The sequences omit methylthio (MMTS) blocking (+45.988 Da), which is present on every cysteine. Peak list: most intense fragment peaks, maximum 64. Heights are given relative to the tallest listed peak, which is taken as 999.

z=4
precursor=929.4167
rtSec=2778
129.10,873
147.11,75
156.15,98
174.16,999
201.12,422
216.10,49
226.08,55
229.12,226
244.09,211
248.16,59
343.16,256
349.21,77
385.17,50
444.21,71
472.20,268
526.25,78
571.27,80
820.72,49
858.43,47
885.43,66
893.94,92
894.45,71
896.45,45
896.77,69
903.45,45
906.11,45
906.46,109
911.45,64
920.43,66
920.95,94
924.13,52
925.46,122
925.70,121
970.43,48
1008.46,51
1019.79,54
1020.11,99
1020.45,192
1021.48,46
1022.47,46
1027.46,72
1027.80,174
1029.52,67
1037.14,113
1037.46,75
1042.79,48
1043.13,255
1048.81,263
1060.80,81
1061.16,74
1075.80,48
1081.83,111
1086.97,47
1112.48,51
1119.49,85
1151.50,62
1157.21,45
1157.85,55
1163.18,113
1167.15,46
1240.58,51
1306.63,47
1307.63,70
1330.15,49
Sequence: DLNEVSSNVDRGQQSGEDDLNAMKNDM[Oxidation]SQTATTK
Certainty: strong, 90%
Monoisotopic mass: 3713.6381 Da
Error: -0.1 ppm
Measured neutral mass: 3713.638 Da
Peak identities: 147.11: y1, 248.16: y2, 349.21: y3, 1112.48: y10, 1240.58: y11, 1086.97: y20(2+), 1019.79: y28(3+), 1048.81: y29(3+), 1081.83: y30(3+), 229.12: b2, 343.16: b3, 472.20: b4, 571.27: b5, 129.10: y1-18, 1307.63: y12-64, 201.12: a2, 444.21: a4

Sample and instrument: Protease used: trypsin. Fragmentation was done with HCD.